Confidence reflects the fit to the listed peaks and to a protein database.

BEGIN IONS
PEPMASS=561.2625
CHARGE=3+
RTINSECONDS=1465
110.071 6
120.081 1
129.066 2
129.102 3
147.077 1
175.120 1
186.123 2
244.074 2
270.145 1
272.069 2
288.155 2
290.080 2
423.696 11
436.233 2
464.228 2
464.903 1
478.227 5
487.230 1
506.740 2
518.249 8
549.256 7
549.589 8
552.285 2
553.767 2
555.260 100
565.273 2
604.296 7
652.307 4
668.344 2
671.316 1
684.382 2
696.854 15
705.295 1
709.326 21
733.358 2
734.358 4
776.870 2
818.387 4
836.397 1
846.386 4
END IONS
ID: EC[Carbamidomethyl]GKTFLHGSEFNR
P(correct): 99%
Lower-ranked matches: none found
Modifications: carbamidomethylation on C2
Monoisotopic mass: 1680.7678 Da
Precursor mass error: -1.3 ppm
Cleavages seen: 11 of 13
Neutral mass: 1680.766 Da
Order not shown by the fragments: F6-L7, F12-N13
Assigned peaks: 110.07 is immonium H; 120.08 is immonium F; 175.12 is y1; 186.12 is internal GK; 272.07 is b2-H2O; 290.08 is b2; 423.70 is y7++; 436.23 is y3; 464.90 is y12+++; 478.23 is b8-H2O++; 487.23 is b8++; 506.74 is b9-H2O++; 518.25 is y13+++; 553.77 is y9++; 555.26 is precursor-H2O+++; 565.27 is y4; 604.30 is y10++; 652.31 is y5; 668.34 is y11++; 696.85 is y12++; 709.33 is y6; 776.87 is y13++; 818.39 is b7-H2O; 836.40 is b7; 846.39 is y7

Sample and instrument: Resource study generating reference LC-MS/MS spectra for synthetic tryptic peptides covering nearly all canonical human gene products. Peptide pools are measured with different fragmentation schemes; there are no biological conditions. Experimental condition: run type: standard. The method of fragmentation was HCD. Source: synthetic peptides.